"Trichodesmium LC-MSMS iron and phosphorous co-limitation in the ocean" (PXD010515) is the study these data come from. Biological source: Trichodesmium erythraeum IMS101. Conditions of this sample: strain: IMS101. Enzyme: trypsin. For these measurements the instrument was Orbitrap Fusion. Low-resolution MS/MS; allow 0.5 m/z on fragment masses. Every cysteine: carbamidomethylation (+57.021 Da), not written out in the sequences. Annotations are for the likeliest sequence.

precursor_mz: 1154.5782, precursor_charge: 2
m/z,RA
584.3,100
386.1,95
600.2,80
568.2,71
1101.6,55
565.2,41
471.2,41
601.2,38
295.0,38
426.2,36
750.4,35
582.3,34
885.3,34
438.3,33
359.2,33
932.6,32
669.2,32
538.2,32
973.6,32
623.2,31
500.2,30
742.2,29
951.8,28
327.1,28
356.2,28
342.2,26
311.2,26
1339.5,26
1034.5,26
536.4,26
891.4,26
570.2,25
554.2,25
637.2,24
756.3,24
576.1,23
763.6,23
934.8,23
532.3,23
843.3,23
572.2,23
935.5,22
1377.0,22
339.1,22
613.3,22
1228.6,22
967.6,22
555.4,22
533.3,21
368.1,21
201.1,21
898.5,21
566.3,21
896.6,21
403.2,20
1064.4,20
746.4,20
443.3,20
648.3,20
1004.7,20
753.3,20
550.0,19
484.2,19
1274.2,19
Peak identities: 342.2: y3-NH3+, 359.2: y3+, 368.1: b3-H2O+, 386.1: b3+, 471.2: a4+, 572.2: a5+, 582.3: b5-H2O+, 584.3: y5+, 600.2: b5+, 601.2: b5+ isotope, 669.2: b6-H2O+, 896.6: y8+, 967.6: y9+, 1064.4: b9-NH3+
Interpretation: (pyro)-QCNLTSCSM(ox)FLAALKPQLVK
Certainty: 0.90
Other possibilities: none close
Chemical formula: C100H166N26O30S3
Matched intensity: 30%
Order taken from the database: Q1-N3, L4-T5, S6-L11, A13-K15, P16-Q17, L18-K20